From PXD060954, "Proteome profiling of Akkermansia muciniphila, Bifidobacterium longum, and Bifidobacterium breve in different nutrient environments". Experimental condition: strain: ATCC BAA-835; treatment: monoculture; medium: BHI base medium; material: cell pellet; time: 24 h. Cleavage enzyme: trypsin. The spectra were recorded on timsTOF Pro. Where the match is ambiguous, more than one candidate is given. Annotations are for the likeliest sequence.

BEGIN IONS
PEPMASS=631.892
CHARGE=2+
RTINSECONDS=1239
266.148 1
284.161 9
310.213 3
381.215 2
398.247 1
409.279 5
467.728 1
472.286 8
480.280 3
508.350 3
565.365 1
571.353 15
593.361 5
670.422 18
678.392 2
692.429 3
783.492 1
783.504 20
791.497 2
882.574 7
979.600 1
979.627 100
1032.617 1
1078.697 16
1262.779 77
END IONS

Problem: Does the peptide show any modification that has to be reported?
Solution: No reportable modification.

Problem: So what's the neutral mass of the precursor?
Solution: Using (m/z − 1.00728) × 2, the mass is 1261.769 Da.

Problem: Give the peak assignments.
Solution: 472.286 is y(4) | 571.353 is y(5) +V | 670.422 is y(6) +V | 783.504 is y(7) +L | 882.574 is y(8) +V | 979.627 is y(9) +P | 1078.697 is y(10) +V | 284.161 is b(3) +SPV | 381.215 is b(4) +P | 480.280 is b(5) +V | 593.361 is b(6) +L | 692.429 is b(7) +V | 791.497 is b(8) +V | 266.148 is b(3)-H2O | 565.365 is a(6) | 1262.779 is prec | 310.213 is PVL internal | 409.279 is VPVL internal | 508.350 is PVLVV internal

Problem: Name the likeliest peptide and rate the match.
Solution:
#1 SPVPVLVVPVTR	99%

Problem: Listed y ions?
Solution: y4, y5, y6, y7, y8, y9 and y10.